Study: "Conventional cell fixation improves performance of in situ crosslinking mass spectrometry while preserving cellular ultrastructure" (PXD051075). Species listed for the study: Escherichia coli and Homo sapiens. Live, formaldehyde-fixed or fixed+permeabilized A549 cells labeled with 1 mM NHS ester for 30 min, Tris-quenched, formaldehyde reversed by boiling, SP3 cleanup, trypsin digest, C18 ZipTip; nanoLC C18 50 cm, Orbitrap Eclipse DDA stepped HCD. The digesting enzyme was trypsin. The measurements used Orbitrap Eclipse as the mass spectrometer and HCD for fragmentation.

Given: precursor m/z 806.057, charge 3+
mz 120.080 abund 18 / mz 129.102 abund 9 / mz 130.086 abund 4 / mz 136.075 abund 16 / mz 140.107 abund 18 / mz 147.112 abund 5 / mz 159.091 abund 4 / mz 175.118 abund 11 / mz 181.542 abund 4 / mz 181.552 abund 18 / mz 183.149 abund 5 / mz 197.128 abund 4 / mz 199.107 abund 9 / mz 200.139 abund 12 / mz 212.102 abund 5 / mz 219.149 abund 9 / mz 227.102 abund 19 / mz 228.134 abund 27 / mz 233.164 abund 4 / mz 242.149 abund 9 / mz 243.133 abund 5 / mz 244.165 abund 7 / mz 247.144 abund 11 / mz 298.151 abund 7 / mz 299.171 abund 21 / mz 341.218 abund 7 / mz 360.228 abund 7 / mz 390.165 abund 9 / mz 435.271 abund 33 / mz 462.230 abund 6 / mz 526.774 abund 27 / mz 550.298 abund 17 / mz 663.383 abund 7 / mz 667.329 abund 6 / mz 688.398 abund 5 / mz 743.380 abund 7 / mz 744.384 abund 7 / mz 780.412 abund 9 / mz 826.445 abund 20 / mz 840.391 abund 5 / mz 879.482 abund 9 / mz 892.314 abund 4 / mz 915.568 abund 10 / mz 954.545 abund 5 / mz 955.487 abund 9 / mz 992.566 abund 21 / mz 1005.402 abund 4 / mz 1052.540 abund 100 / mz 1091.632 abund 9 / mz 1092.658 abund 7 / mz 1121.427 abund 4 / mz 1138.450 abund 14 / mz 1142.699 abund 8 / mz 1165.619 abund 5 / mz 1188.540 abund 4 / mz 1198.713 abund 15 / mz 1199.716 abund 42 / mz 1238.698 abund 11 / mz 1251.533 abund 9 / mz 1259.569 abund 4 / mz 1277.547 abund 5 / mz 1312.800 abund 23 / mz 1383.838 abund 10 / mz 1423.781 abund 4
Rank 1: GPGEQDEQPAEILHGDMVQPLR
Assignment confidence: toss-up, 60%
Next best: other - toss-up, 40%
Identified fragments: 175.12 (y1), 1052.54 (y9), 526.77 (y9^2), 1165.62 (y10), 212.10 (b3), 1138.45 (b11), 1251.53 (b12), 1121.43 (b11-NH3)